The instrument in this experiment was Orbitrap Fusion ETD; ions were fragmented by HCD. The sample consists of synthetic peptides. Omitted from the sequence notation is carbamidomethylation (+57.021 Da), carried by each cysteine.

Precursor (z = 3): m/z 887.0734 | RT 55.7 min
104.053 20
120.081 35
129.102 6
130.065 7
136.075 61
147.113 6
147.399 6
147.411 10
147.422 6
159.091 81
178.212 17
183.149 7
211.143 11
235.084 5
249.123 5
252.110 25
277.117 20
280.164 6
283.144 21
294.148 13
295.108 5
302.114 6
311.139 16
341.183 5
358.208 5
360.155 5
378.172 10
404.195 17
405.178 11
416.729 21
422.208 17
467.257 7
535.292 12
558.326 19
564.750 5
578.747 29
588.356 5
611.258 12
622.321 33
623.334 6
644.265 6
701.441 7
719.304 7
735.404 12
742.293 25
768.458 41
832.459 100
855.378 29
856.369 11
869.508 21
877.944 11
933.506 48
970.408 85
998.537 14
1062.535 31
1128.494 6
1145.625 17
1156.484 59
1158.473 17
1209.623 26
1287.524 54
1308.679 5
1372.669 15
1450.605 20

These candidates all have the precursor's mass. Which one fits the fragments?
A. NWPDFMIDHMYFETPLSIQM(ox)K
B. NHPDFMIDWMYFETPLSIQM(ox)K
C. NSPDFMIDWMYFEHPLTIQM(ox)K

The answer is B.

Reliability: very strong, 99%
Peak assignments: y1 (147.113), y2 (294.148), y3 (422.208), y4 (535.292), y5 (622.321), y6 (735.404), y7 (832.459), y7^2 (416.729), y8 (933.506), y8^2 (467.257), y9 (1062.535), y10 (1209.623), y11 (1372.669), b2 (252.110), b5 (611.258), b6 (742.293), b7 (855.378), b8 (970.408), b9 (1156.484), b9^2 (578.747), b10 (1287.524), b10^2 (644.265), b11 (1450.605), y1-H2O (129.102), y2-NH3 (277.117), y3-CH4SO (358.208), y3-H2O (404.195), y3-NH3 (405.178), y5-CH4SO (558.326), y7-CH4SO (768.458), y8-CH4SO (869.508), y9-CH4SO (998.537), y10-CH4SO (1145.625), y11-CH4SO (1308.679), b2-NH3 (235.084), a9 (1128.494), internal PL-CO (183.149), internal PL (211.143), internal YF-CO (283.144), internal MY (295.108), internal DW (302.114), internal YF (311.139), internal PDF (360.155), internal FET (378.172), internal PDFMID (719.304), Imm-M (104.053), Imm-F (120.081), Imm-Y (136.075), Imm-W (159.091), y5 isotope (623.334), b7 isotope (856.369)